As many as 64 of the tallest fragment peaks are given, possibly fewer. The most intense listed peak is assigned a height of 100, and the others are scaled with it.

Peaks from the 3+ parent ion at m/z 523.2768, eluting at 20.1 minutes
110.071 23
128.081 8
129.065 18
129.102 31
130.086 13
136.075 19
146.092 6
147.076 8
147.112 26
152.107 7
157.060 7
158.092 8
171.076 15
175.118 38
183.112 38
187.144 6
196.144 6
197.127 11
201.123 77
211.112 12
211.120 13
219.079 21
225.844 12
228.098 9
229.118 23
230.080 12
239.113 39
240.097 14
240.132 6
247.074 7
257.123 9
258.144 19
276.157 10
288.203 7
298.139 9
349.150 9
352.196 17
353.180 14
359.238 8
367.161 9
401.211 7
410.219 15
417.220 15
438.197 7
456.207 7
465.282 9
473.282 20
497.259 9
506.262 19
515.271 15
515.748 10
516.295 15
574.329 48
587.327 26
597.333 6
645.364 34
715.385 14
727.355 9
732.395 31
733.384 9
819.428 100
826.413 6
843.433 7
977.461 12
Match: QIQQVQQQAVQNR (fair, 80%); or QQIQVQQQAVQNR (speculative, 15%)
The order of two neighbouring residues is in doubt.
Marked peaks for the first candidate: {"158.09": "y1-NH3", "175.12": "y1", "352.20": "b3-H2O", "353.18": "b3-NH3", "417.22": "y3", "516.30": "y4", "587.33": "y5", "597.33": "b5", "715.39": "y6", "826.41": "y7-NH3", "843.43": "y7"}

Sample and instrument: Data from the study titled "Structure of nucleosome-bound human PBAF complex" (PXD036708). The analysed material came from Homo sapiens. Sample details: strain: Expi293F; material: purified recombinant PBAF complex bound to acetylated nucleosome; treatment: DSS cross-linking with ADP-BeF3. Protease: trypsin. Data were collected with HCD fragmentation on Q Exactive.